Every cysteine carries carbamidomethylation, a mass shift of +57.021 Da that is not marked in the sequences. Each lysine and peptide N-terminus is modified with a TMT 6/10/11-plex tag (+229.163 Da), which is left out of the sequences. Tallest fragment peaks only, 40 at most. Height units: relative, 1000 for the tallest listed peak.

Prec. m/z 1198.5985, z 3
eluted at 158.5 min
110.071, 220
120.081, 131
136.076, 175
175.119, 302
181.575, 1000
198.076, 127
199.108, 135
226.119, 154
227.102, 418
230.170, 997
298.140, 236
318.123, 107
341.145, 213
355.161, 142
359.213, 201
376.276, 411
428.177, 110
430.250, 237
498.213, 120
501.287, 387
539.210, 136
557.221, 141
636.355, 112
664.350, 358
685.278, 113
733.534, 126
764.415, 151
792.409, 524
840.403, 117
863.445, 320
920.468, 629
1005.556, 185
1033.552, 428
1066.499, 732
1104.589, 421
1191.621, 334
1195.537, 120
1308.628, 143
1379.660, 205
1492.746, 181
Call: EAAYQAGLASPENSEQLIIALEPEAASIYCR - confident
Mods: only the fixed ones; Chemical formula: C154[13C]4H250N39[15N]O53S; Precursor mass error: -5.2 ppm; Share of listed intensity explained: 78%; Bonds covered: 18 of 30; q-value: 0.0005; Species: Mus musculus; Neutral mass: 3592.774 Da; Stretches of unproven order: P11-I18, P23-E24, A25-I28, Y29-C30
Fragment annotation: 230.17 [whole tag], 1066.50 [y9], 920.47 [b7], 792.41 [b5], 1033.55 [b8], 1104.59 [b9], 227.10 [int PE], 501.29 [b3], 664.35 [b4], 1191.62 [b10], 863.45 [b6], 175.12 [y1], 430.25 [b2], 298.14 [int PEA], 341.15 [int PEN], 1379.66 [y12], 359.21 [b1], 1005.56 [a8], 1492.75 [y13], 136.08 [Imm-Y], 764.42 [a5], 1308.63 [y11], 557.22 [int PENSE], 199.11 [int PE-CO], 1195.54 [y10], 498.21 [y3], 840.40 [y7], 685.28 [int PENSEQ], 636.36 [a4], 428.18 [int SPEN], 318.12 [y2-NH3]

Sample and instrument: Organism: Mus musculus. Conditions of this sample: strain: C57BL/6J background; material: hippocampus; time: postnatal day 20; extract: total proteome (phospho-enrichment flow-through), high-pH reversed-phase fraction; tmt mix: 5 control and 5 Ndr1/2 double knockout hippocampi; fraction: high-pH fraction 4. Peptides were produced with trypsin as the protease. Peptides were fragmented with HCD and the spectra were recorded on Orbitrap Eclipse.